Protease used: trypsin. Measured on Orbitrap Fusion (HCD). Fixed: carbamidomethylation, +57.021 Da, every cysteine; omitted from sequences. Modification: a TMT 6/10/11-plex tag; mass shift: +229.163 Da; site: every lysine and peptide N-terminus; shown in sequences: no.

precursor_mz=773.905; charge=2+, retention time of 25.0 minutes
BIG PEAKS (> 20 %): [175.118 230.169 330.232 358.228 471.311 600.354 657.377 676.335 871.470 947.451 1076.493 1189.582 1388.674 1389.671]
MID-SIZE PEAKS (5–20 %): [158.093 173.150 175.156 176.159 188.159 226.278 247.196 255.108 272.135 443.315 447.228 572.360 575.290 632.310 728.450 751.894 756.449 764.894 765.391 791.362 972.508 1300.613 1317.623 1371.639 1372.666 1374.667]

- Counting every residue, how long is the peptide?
  12 residues in total.

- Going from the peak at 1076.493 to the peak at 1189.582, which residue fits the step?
  A difference of 113.089 is observed; it matches leucine or isoleucine (L/I), residue mass 113.084.

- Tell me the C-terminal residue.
  The residue is arginine (R).

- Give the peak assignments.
  - 158.093: y1-NH3
- 175.118: y1
- 230.169: intact tag
- 272.135: y2-NH3
- 330.232: a1
- 358.228: b1
- 443.315: a2
- 447.228: y4
- 471.311: b2
- 572.360: a3
- 575.290: y5
- 600.354: b3
- 657.377: b4
- 676.335: y6
- 728.450: a5
- 756.449: b5
- 764.894: p-H2O^2+
- 765.391: p-NH3^2+
- 791.362: y7
- 871.470: b6
- 947.451: y9
- 1076.493: y10
- 1189.582: y11

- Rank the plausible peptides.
  QLEGVDTQGTNR (0.99)

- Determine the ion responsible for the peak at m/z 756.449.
  It is b5 at m/z 756.449: the first 5 residues (QLEGV), charge 1+.

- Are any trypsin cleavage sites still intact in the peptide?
  None present.

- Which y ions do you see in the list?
  y1, y4, y5, y6, y7, y9, y10 and y11.

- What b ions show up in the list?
  b1, b2, b3, b4, b5 and b6.